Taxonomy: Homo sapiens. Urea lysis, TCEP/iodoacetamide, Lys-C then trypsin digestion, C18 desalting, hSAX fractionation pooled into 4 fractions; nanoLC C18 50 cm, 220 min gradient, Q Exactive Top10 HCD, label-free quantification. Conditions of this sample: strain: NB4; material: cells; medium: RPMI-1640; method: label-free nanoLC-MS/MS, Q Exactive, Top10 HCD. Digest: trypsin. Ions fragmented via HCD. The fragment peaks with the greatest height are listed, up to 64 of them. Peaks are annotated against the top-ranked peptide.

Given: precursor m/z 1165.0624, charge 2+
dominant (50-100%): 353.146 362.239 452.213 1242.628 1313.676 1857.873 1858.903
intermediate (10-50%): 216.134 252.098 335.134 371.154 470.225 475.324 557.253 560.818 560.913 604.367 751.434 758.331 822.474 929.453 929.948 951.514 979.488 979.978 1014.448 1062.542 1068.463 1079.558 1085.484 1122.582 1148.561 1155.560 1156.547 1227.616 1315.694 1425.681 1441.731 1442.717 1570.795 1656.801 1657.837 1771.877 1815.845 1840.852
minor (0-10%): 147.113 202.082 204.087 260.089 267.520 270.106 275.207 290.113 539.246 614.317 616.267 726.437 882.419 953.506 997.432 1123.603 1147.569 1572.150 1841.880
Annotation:
mz,ion
147.113,y1
275.207,y2
362.239,y3
475.324,y4
604.367,y5
751.434,y6
822.474,y7
951.514,y8
1242.628,y10
1313.676,y11
1441.731,y12
929.453,y16^2
1062.542,y9-NH3
1840.852,y16-NH3
1156.547,prec-NH3^2
Top hit: (+42.01)-QTTVSNSQQAYQEAFEISKK
Est. probability: 0.90
Chemical formula: C100H157N27O37 | Monoisotopic mass: 2328.1234 Da | Explained intensity: 28% | Bond coverage: 12 of 19 | Species: Homo sapiens | Precursor neutral mass: 2328.110 Da